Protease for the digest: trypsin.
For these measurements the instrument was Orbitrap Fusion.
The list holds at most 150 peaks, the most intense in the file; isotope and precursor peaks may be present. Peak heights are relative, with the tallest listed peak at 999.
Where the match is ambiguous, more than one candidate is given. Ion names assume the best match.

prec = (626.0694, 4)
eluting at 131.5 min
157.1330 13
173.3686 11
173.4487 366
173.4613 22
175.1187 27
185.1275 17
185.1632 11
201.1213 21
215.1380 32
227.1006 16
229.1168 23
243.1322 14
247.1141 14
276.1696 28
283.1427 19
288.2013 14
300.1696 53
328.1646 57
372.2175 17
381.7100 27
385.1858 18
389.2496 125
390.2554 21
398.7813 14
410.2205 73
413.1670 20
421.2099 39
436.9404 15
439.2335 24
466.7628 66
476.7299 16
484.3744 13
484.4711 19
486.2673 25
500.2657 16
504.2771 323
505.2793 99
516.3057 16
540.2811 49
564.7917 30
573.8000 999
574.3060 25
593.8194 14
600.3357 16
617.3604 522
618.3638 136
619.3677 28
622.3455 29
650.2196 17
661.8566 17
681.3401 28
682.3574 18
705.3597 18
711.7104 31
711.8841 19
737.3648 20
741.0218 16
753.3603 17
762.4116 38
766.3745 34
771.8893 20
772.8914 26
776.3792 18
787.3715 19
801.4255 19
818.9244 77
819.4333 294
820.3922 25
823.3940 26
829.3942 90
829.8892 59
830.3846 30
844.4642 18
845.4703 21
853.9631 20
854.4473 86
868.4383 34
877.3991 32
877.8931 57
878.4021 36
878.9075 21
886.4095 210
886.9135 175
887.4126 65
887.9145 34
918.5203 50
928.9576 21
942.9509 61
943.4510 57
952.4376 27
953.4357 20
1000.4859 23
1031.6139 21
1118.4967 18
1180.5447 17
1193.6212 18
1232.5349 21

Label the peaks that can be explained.
175.12 y1 +R, 288.20 y2 +L, 389.25 y3 +T, 504.28 y4 +D, 617.36 y5 +L, 1193.62 y10, 868.44 y15(2+), 276.17 b2 +FK, 439.23 b3 +Y, 540.28 b4 +T, 766.37 b6 +PE, 823.39 b7 +G, 952.44 b8 +E, 1180.54 b10 +LD, 829.39 b14(2+), 886.41 b15(2+) +N, 942.95 b16(2+) +I, 776.38 b20(3+), 372.22 y3-NH3, 486.27 y4-H2O, 600.34 y5-NH3, 681.34 b12-H2O(2+), 820.39 b14-H2O(2+), 877.40 b15-H2O(2+), 877.89 b15-NH3(2+), 413.17 int. PEGE, 390.26 y3 isotope, 505.28 y4 isotope, 618.36 y5 isotope, 619.37 y5 2nd isotope, 829.89 b14(2+) isotope, 830.38 b14(2+) 2nd isotope, 878.40 b15-NH3(2+) isotope, 878.91 b15-NH3(2+) 2nd isotope, 886.91 b15(2+) isotope, 887.41 b15(2+) 2nd isotope, 887.91 b15(2+) 3rd isotope, 943.45 b16(2+) isotope, 953.44 b8 isotope

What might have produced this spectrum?
FKYTPEGELDKAYDNILDTLR
Reliability: confident
Competing matches: nothing close